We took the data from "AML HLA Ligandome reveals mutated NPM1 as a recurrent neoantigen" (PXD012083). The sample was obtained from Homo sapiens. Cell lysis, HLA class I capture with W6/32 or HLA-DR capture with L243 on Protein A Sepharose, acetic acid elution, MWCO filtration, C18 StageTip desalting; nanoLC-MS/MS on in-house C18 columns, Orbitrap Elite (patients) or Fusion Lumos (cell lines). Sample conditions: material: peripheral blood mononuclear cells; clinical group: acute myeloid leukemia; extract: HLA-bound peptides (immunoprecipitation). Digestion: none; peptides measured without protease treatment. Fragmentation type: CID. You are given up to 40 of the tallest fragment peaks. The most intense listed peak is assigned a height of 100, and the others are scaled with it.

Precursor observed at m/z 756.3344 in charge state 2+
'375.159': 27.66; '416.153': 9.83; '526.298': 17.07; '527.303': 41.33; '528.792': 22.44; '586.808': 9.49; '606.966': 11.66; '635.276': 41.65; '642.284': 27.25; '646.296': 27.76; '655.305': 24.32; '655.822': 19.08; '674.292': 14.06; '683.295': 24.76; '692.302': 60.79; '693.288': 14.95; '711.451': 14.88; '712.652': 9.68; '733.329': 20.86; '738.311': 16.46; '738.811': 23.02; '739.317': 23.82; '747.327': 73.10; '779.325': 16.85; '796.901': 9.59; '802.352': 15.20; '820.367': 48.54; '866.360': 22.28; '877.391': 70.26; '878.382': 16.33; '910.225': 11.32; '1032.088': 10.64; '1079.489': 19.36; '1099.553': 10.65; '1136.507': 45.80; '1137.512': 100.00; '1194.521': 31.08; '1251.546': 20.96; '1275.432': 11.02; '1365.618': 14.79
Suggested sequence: GGNFGGRSSGPYGGGGQ
Conf.: confident
Modifications: none
Calculated mass: 1510.6549 Da
Backbone bonds with an ion: 11 of 16
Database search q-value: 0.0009
Observed mass: 1510.654 Da
Peak labels: y5 at 375.159 | b5-NH3 at 416.153 | y7 at 635.276 | y14 2+ at 642.284 | b7 at 646.296 | b16-H2O 2+ at 674.292 | b16 2+ at 683.295 | y8 at 692.302 | b8 at 733.329 | precursor-H2O 2+ at 747.327 | y9 at 779.325 | b9-H2O at 802.352 | b9 at 820.367 | y10 at 866.360 | b10 at 877.391 | y12 at 1079.489 | y13 at 1136.507 | b12 at 1137.512 | b13 at 1194.521 | b14 at 1251.546 | b16 at 1365.618